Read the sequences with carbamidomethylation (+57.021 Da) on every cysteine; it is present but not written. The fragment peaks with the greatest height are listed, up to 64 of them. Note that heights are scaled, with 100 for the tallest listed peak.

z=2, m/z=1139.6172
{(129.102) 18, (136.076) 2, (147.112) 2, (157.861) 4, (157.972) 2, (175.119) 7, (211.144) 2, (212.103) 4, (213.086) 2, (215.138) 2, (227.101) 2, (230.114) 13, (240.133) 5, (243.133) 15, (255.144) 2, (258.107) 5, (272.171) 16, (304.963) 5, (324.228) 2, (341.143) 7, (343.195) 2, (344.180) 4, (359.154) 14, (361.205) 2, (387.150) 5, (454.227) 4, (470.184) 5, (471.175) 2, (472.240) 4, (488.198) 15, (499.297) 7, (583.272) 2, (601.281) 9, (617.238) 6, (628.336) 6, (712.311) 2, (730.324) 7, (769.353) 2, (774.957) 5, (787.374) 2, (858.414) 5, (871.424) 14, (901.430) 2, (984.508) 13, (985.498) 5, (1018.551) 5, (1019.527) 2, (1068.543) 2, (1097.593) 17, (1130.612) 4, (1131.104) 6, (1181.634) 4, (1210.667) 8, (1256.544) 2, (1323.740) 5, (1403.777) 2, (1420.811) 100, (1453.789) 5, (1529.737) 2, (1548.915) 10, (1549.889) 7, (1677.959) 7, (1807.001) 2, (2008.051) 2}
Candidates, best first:
- IETQEEKPLLLINEEQVPR [secure, 99%]
Calculated mass: 2277.2216 Da | Intensity explained: 80% | Cleavages seen: 14 of 18 | Protein: EF-hand calcium-binding domain-containing protein 5 (Efcab5, A0JP43) | Position in protein: 591-609 | Taxon: Mus musculus | Precursor neutral mass: 2277.220 Da | Residues whose order the peaks leave open: I1-E2, P8-L9, N13-E14, Q16-V17
Annotation: y1 = 175.119, y2 = 272.171, y4 = 499.297, y5 = 628.336, y7 = 871.424, y8 = 984.508, y9 = 1097.593, y10 = 1210.667, y12 = 1420.811, y13 = 1548.915, y13^2 = 774.957, y14 = 1677.959, y15 = 1807.001, y17^2 = 1018.551, b2 = 243.133, b3 = 344.180, b4 = 472.240, b5 = 601.281, b6 = 730.324, b7 = 858.414, b9 = 1068.543, b10 = 1181.634, y2-NH3 = 255.144, y12-NH3 = 1403.777, b4-H2O = 454.227, b5-H2O = 583.272, b6-H2O = 712.311, a2 = 215.138, precursor-H2O^2 = 1130.612, precursor-NH3^2 = 1131.104, internal PL = 211.144, internal TQ-H2O = 212.103, internal TQ = 230.114, internal QE = 258.107, internal PLL = 324.228, internal ETQ-H2O = 341.143, internal ETQ = 359.154, internal QEE = 387.150, internal ETQE = 488.198

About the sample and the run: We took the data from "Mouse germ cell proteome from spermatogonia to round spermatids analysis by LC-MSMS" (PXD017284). Organism(s): Mus musculus. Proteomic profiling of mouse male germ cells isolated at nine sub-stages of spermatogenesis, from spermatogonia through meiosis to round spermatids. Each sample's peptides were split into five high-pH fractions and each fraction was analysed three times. The protease used was trypsin. MS instrument: Q Exactive HF | fragmentation: HCD.